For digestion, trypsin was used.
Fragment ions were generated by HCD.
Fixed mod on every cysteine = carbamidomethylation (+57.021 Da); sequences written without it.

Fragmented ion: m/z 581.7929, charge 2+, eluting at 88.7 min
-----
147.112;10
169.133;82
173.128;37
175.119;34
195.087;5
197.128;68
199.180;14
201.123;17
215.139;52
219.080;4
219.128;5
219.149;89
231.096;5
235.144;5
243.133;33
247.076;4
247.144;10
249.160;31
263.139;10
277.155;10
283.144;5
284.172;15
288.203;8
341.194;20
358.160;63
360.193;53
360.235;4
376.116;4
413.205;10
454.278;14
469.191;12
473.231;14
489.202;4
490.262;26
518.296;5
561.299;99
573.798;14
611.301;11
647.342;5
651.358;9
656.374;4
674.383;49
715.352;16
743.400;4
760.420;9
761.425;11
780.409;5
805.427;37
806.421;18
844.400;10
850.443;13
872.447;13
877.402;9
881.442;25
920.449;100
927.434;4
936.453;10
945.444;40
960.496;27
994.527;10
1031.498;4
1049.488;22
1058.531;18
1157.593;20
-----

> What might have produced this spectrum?
1. LEDMIASVER	0.99

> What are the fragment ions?
175.119	y1
215.139	a2
243.133	b2
358.160	b3
376.116	int(EDM)
473.231	y4-NH3
489.202	b4
490.262	y4
561.299	y5
656.374	y6-H2O
674.383	y6
805.427	y7
920.449	y8
1049.488	y9

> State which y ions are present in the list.
y1, y4, y5, y6, y7, y8 and y9.

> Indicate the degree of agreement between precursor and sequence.
Calculated m/z: 581.7923; error: +1.1 ppm.

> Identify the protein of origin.
Zn-dependent protease (AZI86_09820, A0A150WT30, Bdellovibrio bacteriovorus), residues 367 to 376 (shared; other genes: 1).